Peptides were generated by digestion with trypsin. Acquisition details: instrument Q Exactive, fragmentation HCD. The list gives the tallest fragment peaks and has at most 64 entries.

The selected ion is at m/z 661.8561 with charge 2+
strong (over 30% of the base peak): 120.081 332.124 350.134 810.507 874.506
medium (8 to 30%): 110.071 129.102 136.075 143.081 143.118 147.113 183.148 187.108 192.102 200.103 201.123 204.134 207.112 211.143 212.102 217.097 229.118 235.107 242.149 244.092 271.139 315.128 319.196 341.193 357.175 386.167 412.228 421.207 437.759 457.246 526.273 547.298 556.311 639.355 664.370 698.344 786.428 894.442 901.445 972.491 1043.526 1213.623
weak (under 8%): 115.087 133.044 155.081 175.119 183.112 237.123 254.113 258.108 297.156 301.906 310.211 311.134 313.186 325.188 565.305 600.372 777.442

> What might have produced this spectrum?
FSDVPIVM(ox)VTAK (prob. 99%)

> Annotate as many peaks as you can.
* 120.08 = Imm-F
* 350.13 = b3
* 874.51 = y8
* 810.51 = y8-CH4SO
* 332.12 = b3-H2O
* 235.11 = b2
* 129.10 = y1-H2O
* 207.11 = a2
* 437.76 = y8++
* 183.15 = int(PI-CO)
* 217.10 = b2-H2O
* 556.31 = int(PIVM(ox)V)
* 664.37 = y6
* 201.12 = y2-NH3
* 457.25 = int(PIVM(ox))
* 319.20 = y3
* 547.30 = y5-H2O
* 211.14 = int(PI)
* 147.11 = y1
* 310.21 = int(VPI)
* 600.37 = y6-CH4SO
* 565.31 = y5
* 777.44 = y7

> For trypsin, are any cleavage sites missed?
Missed cleavages: none.

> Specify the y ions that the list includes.
y1, y3, y5, y6, y7 and y8.

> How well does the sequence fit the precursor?
The calculated m/z comes out at 661.8549, for an error of +1.9 ppm.